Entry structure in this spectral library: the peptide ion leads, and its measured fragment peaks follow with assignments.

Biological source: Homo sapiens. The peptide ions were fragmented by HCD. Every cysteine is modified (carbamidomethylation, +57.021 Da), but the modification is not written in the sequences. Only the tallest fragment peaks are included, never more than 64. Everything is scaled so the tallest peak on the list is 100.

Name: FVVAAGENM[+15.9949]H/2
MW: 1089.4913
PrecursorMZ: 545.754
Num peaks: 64
102.0555 17 immonium E
110.0719 18 immonium H
115.0868 3
120.0812 74 immonium F
127.0871 6
129.0664 9 internal AG
129.1026 14
130.0865 3
136.0763 17
143.1183 17 internal VA-28
145.0602 4
147.1135 12
148.0610 4
153.1387 3
155.0818 12
156.0771 14 y1
157.1339 4
161.0924 3
171.1124 17 internal VA
171.1499 3
173.1288 5
175.1194 28
197.1282 5
200.1034 4 internal AAG
201.1237 4
212.1034 9
213.0873 3
215.1386 4
219.1496 100 a2
242.1499 4 internal VAA
247.1448 75 b2
259.0937 3
272.1721 15
290.1512 3
297.1935 5
303.1144 5 y2
313.1552 3
318.1819 3
346.2137 15 b3
393.1160 3
417.1555 6 y3
417.2523 4 b4
444.2221 10
448.1443 3
479.2635 4
528.1894 13 y4-18
537.2717 5
539.2206 11 y5-64
556.2822 4
603.2209 33 y5
610.2604 16 y6-64
615.9128 3
625.2955 3
663.3209 3
667.3047 3
674.2582 39 y6
681.2952 20 y7-64
714.3395 6
745.2919 38 y7
761.1150 3
780.3646 21 y8-64
844.3625 29 y8
924.4614 4
1000.7181 3
Match confidence: near certain, 99%

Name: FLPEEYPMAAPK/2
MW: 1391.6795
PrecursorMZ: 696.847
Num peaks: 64
101.0711 22
102.0553 17 immonium E
104.0530 14 immonium M
110.0712 33
115.0867 4
120.0720 4
120.0807 100 immonium F
129.1022 61 y1-18
130.0860 22 y1-17
136.0754 34 immonium Y
147.1126 31 y1
157.1333 5
159.0914 4
169.0970 4 internal AP
169.1329 14
173.0912 4
173.1283 9
175.1187 22
183.1123 4
185.0915 12
185.1277 5
187.1434 4
197.1278 5
199.1075 45 internal PE-28
199.1803 9
201.1228 10
212.1025 4
213.0863 8
215.1389 5
217.1360 17
226.1549 10 y2-18
227.1018 50 internal PE
227.1756 5
232.1405 5
233.1640 59 a2
235.1071 5
240.0977 4
244.1649 61 y2
256.1285 10
258.1092 5
260.1957 4
261.1592 9 b2
300.1371 14 internal PMA
315.2023 18 y3
322.1859 8
343.1777 5
356.1437 40 internal PEE
371.1729 26 internal PMAA
491.2131 11
519.2059 14 internal PEEY
557.7617 4 y10-18^2
558.2745 4
566.7718 26 y10^2
614.3313 53 y6
700.3727 5
726.3049 4
777.3887 20 y7
818.3352 9
834.3770 8
889.3810 5
906.4324 30 y8
1030.4912 9
1035.4780 27 y9
1132.5245 15 y10
Match confidence: near certain, 99%

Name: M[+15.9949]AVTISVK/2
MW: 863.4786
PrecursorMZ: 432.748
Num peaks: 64
124.0395 1
127.0873 22
129.1030 19 y1-18
130.0870 19 y1-17
147.1134 33 y1
148.0428 1
149.0233 2
155.0819 9 b2-64
159.1138 4 internal SV-28
169.1342 9
174.0589 4
187.1082 3 internal SV
187.1455 2
191.0857 72 a2
199.1917 1
201.1239 2 internal VT
202.0540 2
208.9542 27
210.9513 32
215.1393 2 y4-17^2
217.1375 7
219.0807 58 b2
226.1202 13
226.1560 10
228.1706 2 y2-18
236.1385 2
246.1819 11 y2
254.1514 13 b3-64
258.7659 2
284.1620 3
289.9915 4
292.1299 4
297.3412 2
300.1395 2 b3-18
312.9421 15
318.1490 29 b3
320.9215 15
322.9179 15
330.9545 4
333.2148 44 y3
340.9488 4
355.2006 2 b4-64
369.2128 2
371.9826 3
372.9644 2
383.2287 6
387.1722 2
389.9947 3
400.2320 2
400.7498 15 precursor-64^2
446.2979 20 y4
464.2900 3
468.2877 2
547.3470 100 y5
555.3217 4
618.3527 6
619.3455 2
636.3772 3
646.4155 74 y6
646.5205 2
648.4149 3
717.4553 22 y7
727.4383 42
729.4304 2
Match confidence: near certain, 99%